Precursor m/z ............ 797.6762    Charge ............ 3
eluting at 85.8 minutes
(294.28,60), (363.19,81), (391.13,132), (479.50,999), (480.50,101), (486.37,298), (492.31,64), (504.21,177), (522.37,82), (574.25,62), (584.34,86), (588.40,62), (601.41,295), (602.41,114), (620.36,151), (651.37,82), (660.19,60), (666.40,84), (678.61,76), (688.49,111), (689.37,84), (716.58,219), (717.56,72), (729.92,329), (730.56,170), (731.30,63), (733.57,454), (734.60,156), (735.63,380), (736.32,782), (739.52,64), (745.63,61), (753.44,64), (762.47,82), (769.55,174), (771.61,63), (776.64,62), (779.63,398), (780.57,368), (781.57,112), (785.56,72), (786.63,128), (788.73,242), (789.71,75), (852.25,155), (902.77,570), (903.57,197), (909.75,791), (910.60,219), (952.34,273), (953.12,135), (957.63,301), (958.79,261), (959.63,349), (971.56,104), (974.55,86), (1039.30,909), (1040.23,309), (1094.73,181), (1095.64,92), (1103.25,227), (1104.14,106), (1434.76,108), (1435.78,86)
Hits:
1. GEQC(pam)VDIDEC(cam)TIPPYC(cam)HQR (about even)
Fragment ions:
(294.28,60) unknown, (363.19,81) unknown, (391.13,132) unknown, (479.50,999) y7^2, (480.50,101) unknown, (486.37,298) unknown, (492.31,64) unknown, (504.21,177) unknown, (522.37,82) unknown, (574.25,62) unknown, (584.34,86) unknown, (588.40,62) b5, (601.41,295) unknown, (602.41,114) unknown, (620.36,151) unknown, (651.37,82) unknown, (660.19,60) unknown, (666.40,84) y10^2, (678.61,76) unknown, (688.49,111) unknown, (689.37,84) unknown, (716.58,219) unknown, (717.56,72) unknown, (729.92,329) unknown, (730.56,170) unknown, (731.30,63) y11^2, (733.57,454) unknown, (734.60,156) unknown, (735.63,380) y17^3, (736.32,782) unknown, (739.52,64) unknown, (745.63,61) unknown, (753.44,64) unknown, (762.47,82) unknown, (769.55,174) unknown, (771.61,63) unknown, (776.64,62) unknown, (779.63,398) unknown, (780.57,368) unknown, (781.57,112) unknown, (785.56,72) unknown, (786.63,128) unknown, (788.73,242) y12^2, (789.71,75) unknown, (852.25,155) unknown, (902.77,570) y14^2, (903.57,197) unknown, (909.75,791) unknown, (910.60,219) unknown, (952.34,273) y15^2, (953.12,135) unknown, (957.63,301) y7, (958.79,261) unknown, (959.63,349) unknown, (971.56,104) unknown, (974.55,86) unknown, (1039.30,909) y16^2, (1040.23,309) unknown, (1094.73,181) unknown, (1095.64,92) unknown, (1103.25,227) y17^2, (1104.14,106) unknown, (1434.76,108) b12, (1435.78,86) b12 isotope

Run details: Sampled organism(s): Homo sapiens. Experimental condition: material: carotid atherosclerotic plaque tissue; clinical group: carotid atherosclerosis; method: SDS-PAGE in-gel tryptic digest, label-free LC-MS/MS; fraction: gel band 9. The enzyme used for digestion was trypsin. Fragmentation | CID. The fragment scans are low resolution (about ±0.5 m/z).